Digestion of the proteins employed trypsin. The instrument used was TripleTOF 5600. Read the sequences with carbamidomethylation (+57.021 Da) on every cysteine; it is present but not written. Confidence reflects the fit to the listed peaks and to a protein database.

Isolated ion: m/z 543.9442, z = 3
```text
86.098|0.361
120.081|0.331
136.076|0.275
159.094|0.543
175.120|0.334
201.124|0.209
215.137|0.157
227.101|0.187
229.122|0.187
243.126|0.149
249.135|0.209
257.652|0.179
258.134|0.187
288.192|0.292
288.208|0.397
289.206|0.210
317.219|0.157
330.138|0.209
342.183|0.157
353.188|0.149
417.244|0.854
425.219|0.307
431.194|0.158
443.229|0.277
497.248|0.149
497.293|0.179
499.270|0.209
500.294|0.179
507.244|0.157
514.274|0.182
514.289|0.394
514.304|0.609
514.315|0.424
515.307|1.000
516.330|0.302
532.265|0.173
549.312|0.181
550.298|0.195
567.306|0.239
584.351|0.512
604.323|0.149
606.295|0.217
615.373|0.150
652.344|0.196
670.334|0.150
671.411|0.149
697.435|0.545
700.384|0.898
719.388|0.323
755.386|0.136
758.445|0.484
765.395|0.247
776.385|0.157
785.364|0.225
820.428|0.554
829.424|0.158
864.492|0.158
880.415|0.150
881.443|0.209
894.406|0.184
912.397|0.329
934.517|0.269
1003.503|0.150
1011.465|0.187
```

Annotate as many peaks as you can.
175.120 → y1+ +R
288.208 → y2+ +L
417.244 → y3+ +E
514.304 → y4+ +P
257.652 → y4++
700.384 → y5+ +W
829.424 → y6+ +E
1003.503 → y8+ +SS
330.138 → b3+ +NQS
443.229 → b4+ +L
249.135 → y4-NH3++
342.183 → y5-NH3++
425.219 → b4-H2O+
86.098 → L/I immonium
159.094 → W immonium

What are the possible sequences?
  NQSLLASSEWPELR [0.99]

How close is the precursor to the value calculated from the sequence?
Error -3.1 ppm vs. calculated m/z 543.9459.